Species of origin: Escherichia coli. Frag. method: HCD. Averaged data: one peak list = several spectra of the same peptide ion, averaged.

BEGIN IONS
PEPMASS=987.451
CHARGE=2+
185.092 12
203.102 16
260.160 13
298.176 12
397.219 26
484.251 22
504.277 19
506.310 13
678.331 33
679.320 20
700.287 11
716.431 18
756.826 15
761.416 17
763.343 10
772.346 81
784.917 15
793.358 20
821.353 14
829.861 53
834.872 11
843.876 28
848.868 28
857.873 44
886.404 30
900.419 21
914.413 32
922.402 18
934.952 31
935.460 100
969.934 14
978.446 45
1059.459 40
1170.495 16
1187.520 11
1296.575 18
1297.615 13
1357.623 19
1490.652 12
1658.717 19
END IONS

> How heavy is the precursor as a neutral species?
Applying (m/z − 1.00728) × 2 yields 1972.887 Da.

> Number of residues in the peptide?
Number of residues: 18.

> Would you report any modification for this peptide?
Yes, specifically deamidation on N4.

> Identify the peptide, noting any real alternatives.
TTLN[+0.9840]GEGLQHEDGHSHIQ
Match probability: 0.99
Other possibilities: none

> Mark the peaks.
y2 260.160; y3 397.219; y4 484.251; y6 678.331; y7 793.358; y8 922.402; y9 1059.459; y10 1187.520; y12 1357.623; y12(2+) 679.320; y14(2+) 772.346; y15 1658.717; y15(2+) 829.861; y16(2+) 886.404; b2 203.102; b12 1296.575; b14 1490.652; b16(2+) 857.873; b17(2+) 914.413; y10-NH3 1170.495; y14-H2O(2+) 763.343; y15-NH3(2+) 821.353; b2-H2O 185.092; b3-H2O 298.176; b16-H2O(2+) 848.868; precursor-H2O(2+) 978.446

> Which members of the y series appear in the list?
y2, y3, y4, y6, y7, y8, y9, y10, y12, y14, y15 and y16.

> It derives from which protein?
Pyruvate dehydrogenase E1 component (aceE, P0AFG8), residues 632 to 649.

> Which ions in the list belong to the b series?
b2, b12, b14, b16 and b17.

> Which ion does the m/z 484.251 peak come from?
The ion observed at m/z 484.251 is y4. It represents the last 4 residues (SHIQ), charge 1+.